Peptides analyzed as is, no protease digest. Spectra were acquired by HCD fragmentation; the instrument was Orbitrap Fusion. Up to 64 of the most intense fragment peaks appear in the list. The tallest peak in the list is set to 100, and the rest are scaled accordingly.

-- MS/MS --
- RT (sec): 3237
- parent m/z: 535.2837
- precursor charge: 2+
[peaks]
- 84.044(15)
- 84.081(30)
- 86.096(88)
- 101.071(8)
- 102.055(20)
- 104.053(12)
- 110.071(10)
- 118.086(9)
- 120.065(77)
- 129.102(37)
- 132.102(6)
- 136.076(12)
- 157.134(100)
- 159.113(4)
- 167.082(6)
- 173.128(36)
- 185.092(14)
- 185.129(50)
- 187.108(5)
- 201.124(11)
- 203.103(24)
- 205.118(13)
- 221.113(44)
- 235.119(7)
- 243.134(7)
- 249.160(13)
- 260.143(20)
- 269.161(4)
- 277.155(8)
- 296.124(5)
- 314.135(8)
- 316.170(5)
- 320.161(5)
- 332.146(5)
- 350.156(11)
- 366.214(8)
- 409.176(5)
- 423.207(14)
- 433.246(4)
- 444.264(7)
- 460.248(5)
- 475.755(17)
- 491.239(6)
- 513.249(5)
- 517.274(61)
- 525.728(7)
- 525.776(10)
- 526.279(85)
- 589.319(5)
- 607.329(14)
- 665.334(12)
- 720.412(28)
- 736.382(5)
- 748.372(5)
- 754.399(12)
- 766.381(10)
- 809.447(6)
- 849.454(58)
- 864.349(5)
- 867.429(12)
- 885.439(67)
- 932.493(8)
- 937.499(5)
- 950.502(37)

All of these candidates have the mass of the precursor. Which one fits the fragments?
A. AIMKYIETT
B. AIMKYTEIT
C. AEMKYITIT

The answer is A, AIMKYIETT. b and y ions matched: 13 for A, 9 for B and 4 for C.

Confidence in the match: firm
Fragment annotation: 120.065 is y1+; 221.113 is y2+; 350.156 is y3+; 754.399 is y6+; 885.439 is y7+; 185.129 is b2+; 316.170 is b3+; 444.264 is b4+; 607.329 is b5+; 720.412 is b6+; 849.454 is b7+; 950.502 is b8+; 475.755 is b8++; 102.055 is y1-H2O+; 203.103 is y2-H2O+; 332.146 is y3-H2O+; 736.382 is y6-H2O+; 867.429 is y7-H2O+; 589.319 is b5-H2O+; 932.493 is b8-H2O+; 157.134 is a2+; 526.279 is precursor-H2O++; 243.134 is int IE; 249.160 is int YI-CO; 260.143 is int MK; 277.155 is int YI; 423.207 is int MKY; 84.044 is immonium E-H2O; 84.081 is immonium K-NH3; 86.096 is immonium L/I; 104.053 is immonium M; 136.076 is immonium Y